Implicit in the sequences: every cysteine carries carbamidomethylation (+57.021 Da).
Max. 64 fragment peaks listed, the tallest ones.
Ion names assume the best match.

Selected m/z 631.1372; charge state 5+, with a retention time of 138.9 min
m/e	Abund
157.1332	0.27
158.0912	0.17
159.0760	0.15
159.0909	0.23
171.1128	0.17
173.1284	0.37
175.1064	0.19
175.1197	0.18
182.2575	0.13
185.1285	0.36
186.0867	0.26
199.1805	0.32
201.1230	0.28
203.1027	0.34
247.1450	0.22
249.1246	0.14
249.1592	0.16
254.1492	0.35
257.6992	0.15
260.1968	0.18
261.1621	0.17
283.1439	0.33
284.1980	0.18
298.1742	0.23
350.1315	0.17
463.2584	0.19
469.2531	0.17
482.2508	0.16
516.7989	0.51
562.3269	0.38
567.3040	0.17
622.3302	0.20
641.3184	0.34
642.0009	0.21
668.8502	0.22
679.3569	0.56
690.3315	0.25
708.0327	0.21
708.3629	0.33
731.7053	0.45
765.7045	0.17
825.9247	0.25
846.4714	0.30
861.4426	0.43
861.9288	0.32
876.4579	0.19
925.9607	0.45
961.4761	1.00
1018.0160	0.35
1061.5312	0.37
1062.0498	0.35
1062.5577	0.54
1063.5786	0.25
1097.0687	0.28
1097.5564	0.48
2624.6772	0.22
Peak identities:
| m/z | ion |
|---|---|
| 159.0909 | imm. W |
| 175.1064 | a2 |
| 203.1027 | b2 |
| 298.1742 | b3-H2O |
| 463.2584 | b4 |
| 562.3269 | b5 |
| 641.3184 | y16^3+ |
| 668.8502 | y11^2+ |
| 708.0327 | y18^3+ |
| 708.3629 | y18^3+ M+1 |
| 731.7053 | y19^3+ |
| 825.9247 | y13^2+ |
| 846.4714 | b8 |
| 861.4426 | y14^2+ |
| 925.9607 | y15^2+ |
| 961.4761 | y16^2+ |
| 1018.0160 | y17^2+ |
| 1061.5312 | y18^2+ |
| 1097.0687 | y19^2+ |
Call: TTIFVVNAIASLAEAQWHHPDLEVSFKK
Confidence: strong
Modified residues: none
Matched intensity: 41%
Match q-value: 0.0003
Source protein: Putative pterin-4-alpha-carbinolamine dehydratase (aq_049, O66462)
Location: 38-65
Taxon: Aquifex aeolicus
Measured neutral mass: 3150.650 Da

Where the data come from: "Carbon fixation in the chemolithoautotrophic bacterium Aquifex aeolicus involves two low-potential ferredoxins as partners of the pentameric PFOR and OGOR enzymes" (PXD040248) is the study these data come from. The sample comes from Aquifex aeolicus. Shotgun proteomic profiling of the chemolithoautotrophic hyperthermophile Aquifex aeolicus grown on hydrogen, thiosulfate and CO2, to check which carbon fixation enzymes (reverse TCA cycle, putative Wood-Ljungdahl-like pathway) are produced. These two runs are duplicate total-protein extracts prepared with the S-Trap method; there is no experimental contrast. Recorded for this sample: strain: VF5; material: cells; medium: SME mineral medium with H2/CO2 and thiosulfate; time: late exponential phase; extract: soluble fraction. The protease here was trypsin. Acquisition: HCD on Q Exactive.